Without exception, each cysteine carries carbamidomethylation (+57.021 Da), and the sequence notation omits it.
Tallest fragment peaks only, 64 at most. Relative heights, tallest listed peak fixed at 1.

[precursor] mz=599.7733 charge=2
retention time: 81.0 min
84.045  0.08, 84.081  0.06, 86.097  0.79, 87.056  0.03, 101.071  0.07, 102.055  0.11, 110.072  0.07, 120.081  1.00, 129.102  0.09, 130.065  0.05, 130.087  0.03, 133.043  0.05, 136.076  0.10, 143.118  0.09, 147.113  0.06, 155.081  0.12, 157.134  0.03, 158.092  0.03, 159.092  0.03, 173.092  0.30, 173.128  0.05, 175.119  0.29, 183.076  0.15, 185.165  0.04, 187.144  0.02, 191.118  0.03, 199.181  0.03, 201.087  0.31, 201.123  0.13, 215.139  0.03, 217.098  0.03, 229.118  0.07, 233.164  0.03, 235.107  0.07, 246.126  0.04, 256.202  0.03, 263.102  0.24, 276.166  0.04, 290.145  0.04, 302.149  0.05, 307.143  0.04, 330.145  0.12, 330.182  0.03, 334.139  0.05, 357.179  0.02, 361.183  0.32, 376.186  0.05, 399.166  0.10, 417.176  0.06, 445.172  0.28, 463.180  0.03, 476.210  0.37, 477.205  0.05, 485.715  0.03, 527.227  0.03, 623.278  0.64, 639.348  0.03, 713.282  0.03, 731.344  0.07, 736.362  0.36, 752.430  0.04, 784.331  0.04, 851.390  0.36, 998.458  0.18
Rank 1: EAFDLFDADR [0.99]
Modifications: none; Precursor error: +1.5 ppm; Backbone bonds with an ion: 8 of 9; Order not fixed by the main ion series: E1-A2
Peak labels:
120.08: immonium F
86.10: immonium L/I
623.28: y5
476.21: y4
736.36: y6
851.39: y7
361.18: y3
201.09: b2
173.09: a2
175.12: y1
445.17: b4-H2O
263.10: internal-FD
998.46: y8
183.08: b2-H2O
201.12: internal-DL-CO
330.15: b3-H2O
102.06: a1
84.05: immonium E-H2O
229.12: internal-DL
235.11: internal-FD-CO
334.14: internal-AFD
376.19: internal-FDL
290.15: y2
463.18: b4
158.09: y1-NH3

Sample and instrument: The sample originates from Giardia lamblia ATCC 50803. Proteomic comparison of two UV-mutagenesis-derived, in vitro selected metronidazole-resistant Giardia intestinalis lines (M1, M2) and a spontaneous sensitive revertant (M1NR) with their parental line WB-C6, to find changes underlying metronidazole resistance. Four replicates per line were grown without metronidazole; M1 was also grown with 20 µM metronidazole. Trophozoites grown to 80% confluence in TYI-S-33, PBS-washed pellets lysed in octyl glucopyranoside/6 M urea, reduced, alkylated, on-filter trypsin digest; label-free 150 min C18 reversed-phase gradient on Q Exactive Plus Orbitrap. Experimental condition: material: trophozoite cells; medium: TYI-S-33; strain: WB-C6; genotype: parental, metronidazole sensitive. The peptides come from proteins digested with trypsin. For these measurements the instrument was Q Exactive Plus and fragmentation was done by HCD.